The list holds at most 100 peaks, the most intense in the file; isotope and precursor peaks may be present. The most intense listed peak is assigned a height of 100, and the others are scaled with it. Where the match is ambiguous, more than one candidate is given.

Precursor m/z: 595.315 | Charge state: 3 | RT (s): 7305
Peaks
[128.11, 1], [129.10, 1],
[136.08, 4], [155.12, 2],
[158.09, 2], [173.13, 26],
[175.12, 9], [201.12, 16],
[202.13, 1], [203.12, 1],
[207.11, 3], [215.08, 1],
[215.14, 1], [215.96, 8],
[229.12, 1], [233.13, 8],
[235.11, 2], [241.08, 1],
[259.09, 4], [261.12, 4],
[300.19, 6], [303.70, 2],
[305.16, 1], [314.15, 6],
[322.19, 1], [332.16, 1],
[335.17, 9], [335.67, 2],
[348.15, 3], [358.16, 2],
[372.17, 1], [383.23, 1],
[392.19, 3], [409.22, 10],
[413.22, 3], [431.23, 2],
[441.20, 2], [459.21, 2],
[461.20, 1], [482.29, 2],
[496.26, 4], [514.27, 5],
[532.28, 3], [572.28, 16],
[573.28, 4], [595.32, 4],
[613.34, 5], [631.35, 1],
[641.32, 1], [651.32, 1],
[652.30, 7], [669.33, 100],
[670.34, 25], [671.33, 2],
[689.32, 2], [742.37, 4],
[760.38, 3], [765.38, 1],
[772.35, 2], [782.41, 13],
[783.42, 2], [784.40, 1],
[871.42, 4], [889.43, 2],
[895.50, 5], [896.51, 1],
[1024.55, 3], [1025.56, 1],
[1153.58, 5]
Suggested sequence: TVVMTVEELLPYSFR
Confidence: 99%
Other contenders: none
Mods: none
Share of listed intensity explained: 91%
Cleavages seen: 13 of 14
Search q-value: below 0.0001
Source protein: Cytidine deaminase (IGS65_002660, A0AAX1K3L4)
Residues: 111-125
Taxon: Streptococcus mutans
Precursor neutral mass: 1782.923 Da
Order taken from the database: T1-V2
Ions assigned:
136.08 immonium Y
158.09 y1-NH3
173.13 a2
175.12 y1
201.12 b2
202.13 b2 isotope
207.11 SF-CO internal
229.12 VE internal
233.13 PY-CO internal
235.11 SF internal
241.08 EE-H2O internal
259.09 EE internal
261.12 PY internal
300.19 b3
305.16 y2-NH3
314.15 VMT-H2O internal
322.19 y2
332.16 VMT internal
335.17 y5²⁺
335.67 y5²⁺ isotope
348.15 PYS internal
358.16 VEE internal
372.17 EEL internal
392.19 y3-NH3
409.22 y3
413.22 b4-H2O
431.23 b4
459.21 TVEE internal
461.20 MTVE internal
514.27 b5-H2O
532.28 b5
572.28 y4
573.28 y4 isotope
613.34 b6-H2O
631.35 b6
651.32 y5-H2O
652.30 y5-NH3
669.33 y5
670.34 y5 isotope
671.33 y5 2nd isotope
742.37 b7-H2O
760.38 b7
765.38 y6-NH3
782.41 y6
783.42 y6 isotope
871.42 b8-H2O
889.43 b8
895.50 y7
896.51 y7 isotope
1024.55 y8
1025.56 y8 isotope
1153.58 y9

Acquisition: Taxon: Streptococcus mutans serotype C. Recorded for this sample: material: cytoplasmic membrane; medium: Terleckyj defined medium; genotype: srtA deletion. The proteins had been digested by trypsin. Recorded on Q Exactive HF.